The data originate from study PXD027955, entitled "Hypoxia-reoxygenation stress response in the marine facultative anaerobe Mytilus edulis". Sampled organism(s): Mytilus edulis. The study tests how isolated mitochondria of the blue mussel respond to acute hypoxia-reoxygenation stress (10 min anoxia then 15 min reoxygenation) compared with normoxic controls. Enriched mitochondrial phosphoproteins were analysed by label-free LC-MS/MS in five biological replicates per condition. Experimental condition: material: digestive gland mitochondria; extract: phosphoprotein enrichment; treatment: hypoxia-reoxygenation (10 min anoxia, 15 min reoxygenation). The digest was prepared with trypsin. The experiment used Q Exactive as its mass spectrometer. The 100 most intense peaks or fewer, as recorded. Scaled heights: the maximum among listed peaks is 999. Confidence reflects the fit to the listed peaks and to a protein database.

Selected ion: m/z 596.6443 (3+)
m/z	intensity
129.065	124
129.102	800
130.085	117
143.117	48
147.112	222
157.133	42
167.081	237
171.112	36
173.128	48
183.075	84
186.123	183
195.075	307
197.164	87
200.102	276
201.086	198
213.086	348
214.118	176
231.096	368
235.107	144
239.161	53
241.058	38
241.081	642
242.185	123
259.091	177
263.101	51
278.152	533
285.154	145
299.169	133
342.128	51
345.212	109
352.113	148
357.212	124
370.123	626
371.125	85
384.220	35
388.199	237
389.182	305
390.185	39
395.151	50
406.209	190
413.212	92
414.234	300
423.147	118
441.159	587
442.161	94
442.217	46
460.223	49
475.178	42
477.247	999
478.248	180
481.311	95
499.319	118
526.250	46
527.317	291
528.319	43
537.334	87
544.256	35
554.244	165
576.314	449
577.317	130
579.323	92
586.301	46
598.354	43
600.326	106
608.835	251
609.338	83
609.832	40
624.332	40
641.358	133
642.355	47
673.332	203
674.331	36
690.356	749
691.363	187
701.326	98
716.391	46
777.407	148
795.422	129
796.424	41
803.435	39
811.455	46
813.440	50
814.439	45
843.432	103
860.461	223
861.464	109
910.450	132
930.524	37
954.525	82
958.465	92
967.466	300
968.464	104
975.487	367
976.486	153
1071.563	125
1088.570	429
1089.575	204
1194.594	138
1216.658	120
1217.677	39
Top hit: EEEAIKLDGLNVAQMK
Confidence: 0.99
PTMs: none; Monoisotopic mass: 1786.9135 Da; Precursor error: -1.4 ppm; Explained intensity: 77%; Bond coverage: 12 of 15; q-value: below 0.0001; Protein match: HSP90B (MEDL_30204, A0A8S3S5L7); Residues: 54-69; Protein's organism: Mytilus edulis; Order not shown by the fragments: E3-I5
Ions assigned: 129.102 y1-H2O | 130.085 y1-NH3 | 143.117 int GL-CO | 147.112 y1 | 171.112 int GL | 183.075 int EA-H2O | 186.123 int NV-CO | 200.102 int AQ | 201.086 int EA | 214.118 int NV | 231.096 a2 | 241.081 b2-H2O | 242.185 int IK | 259.091 b2 | 278.152 y2 | 285.154 int GLN | 299.169 int VAQ | 357.212 int KLD | 370.123 b3-H2O | 371.125 b3-H2O isotope | 384.220 int GLNV | 388.199 y3-H2O | 389.182 y3-NH3 | 390.185 y3-NH3 isotope | 406.209 y3 | 413.212 int NVAQ | 414.234 int KLDG | 441.159 b4-H2O | 442.161 b4-H2O isotope | 460.223 y4-NH3 | 477.247 y4 | 478.248 y4 isotope | 554.244 b5-H2O | 576.314 y5 | 577.317 y5 isotope | 600.326 y11-NH3++ | 608.835 y11++ | 609.338 y11++ isotope | 673.332 y6-NH3 | 674.331 y6-NH3 isotope | 690.356 y6 | 691.363 y6 isotope | 795.422 b7-H2O | 796.424 b7-H2O isotope | 803.435 y7 | 843.432 y8-NH3 | 860.461 y8 | 861.464 y8 isotope | 910.450 b8-H2O | 958.465 y9-NH3 | 967.466 b9-H2O | 968.464 b9-H2O isotope | 975.487 y9 | 976.486 y9 isotope | 1088.570 y10 | 1089.575 y10 isotope | 1194.594 b11-H2O | 1216.658 y11